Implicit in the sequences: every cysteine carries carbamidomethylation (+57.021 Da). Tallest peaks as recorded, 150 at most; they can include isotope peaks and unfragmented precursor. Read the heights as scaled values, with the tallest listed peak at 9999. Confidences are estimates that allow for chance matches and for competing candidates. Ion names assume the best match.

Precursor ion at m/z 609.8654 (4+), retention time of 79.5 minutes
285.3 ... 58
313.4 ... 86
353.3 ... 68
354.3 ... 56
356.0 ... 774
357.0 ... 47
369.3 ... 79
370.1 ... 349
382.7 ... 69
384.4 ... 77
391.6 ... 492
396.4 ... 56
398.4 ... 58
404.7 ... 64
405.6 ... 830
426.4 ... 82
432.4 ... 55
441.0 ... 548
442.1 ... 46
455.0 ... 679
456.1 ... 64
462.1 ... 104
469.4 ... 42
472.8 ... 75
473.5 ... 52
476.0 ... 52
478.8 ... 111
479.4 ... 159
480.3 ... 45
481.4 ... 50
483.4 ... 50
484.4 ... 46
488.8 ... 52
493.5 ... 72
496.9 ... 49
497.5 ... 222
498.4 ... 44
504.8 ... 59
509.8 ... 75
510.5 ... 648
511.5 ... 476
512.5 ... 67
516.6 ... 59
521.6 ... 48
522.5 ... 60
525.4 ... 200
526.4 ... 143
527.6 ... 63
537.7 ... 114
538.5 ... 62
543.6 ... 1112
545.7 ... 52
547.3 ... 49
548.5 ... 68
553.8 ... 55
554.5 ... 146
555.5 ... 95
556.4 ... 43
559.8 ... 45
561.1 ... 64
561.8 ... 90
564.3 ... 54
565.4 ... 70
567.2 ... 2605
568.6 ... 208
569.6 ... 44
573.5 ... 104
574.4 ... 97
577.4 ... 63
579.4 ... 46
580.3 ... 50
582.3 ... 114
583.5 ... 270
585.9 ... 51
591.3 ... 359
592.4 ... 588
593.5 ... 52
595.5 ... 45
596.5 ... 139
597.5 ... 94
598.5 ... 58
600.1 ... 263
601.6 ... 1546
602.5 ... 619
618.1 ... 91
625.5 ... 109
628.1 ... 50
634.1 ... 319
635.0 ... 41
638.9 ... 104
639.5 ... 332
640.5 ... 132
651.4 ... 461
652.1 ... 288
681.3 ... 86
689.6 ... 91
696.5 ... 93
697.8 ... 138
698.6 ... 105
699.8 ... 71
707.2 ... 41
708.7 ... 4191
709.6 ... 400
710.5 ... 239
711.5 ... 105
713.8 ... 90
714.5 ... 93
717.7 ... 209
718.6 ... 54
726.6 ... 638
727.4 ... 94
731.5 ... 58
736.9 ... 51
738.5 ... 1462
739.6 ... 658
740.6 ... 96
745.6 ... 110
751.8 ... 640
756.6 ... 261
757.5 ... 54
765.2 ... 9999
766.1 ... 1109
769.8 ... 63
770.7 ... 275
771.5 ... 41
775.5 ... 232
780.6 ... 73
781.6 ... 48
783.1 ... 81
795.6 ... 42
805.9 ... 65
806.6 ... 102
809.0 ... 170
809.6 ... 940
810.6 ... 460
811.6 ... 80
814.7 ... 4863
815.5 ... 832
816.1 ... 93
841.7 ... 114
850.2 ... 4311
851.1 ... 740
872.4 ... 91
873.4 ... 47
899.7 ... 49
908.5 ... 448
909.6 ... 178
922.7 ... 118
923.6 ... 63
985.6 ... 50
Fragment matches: [(601.6, "y11++"), (651.4, "y12++ +V"), (708.7, "y13++ +N"), (765.2, "y14++ +I"), (814.7, "y15++ +V"), (543.6, "y15+++"), (850.2, "y16++ +A"), (567.2, "y16+++"), (639.5, "b7"), (738.5, "b8 +V"), (809.6, "b9 +A"), (405.6, "b9++"), (908.5, "b10 +V"), (568.6, "b12++ +IN"), (640.5, "b7 isotope"), (739.6, "b8 isotope"), (810.6, "b9 isotope"), (909.6, "b10 isotope")]
Peptide candidates:
  LAKLVGGVAVINVGAVTEVELKEK (prob. 99%)
PTMs: none | Molecular formula: C110H194N28O33 | Monoisotopic mass: 2435.4363 Da | Share of listed intensity explained: 63% | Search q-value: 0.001 | Order not fixed by the main ion series: L1-G7, G14-K24

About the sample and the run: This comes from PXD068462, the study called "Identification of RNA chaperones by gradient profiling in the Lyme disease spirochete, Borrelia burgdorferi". Sample species: Borreliella burgdorferi. Sample details: run type: fraction series; strain: B31-5A4; material: cell lysate; medium: BSK-II medium; extract: glycerol gradient 10-40% fraction; fraction: fraction 7. Protease: trypsin. Spectra from LTQ Orbitrap Velos, fragmentation method CID. MS2 resolution: low (0.5 m/z tolerance).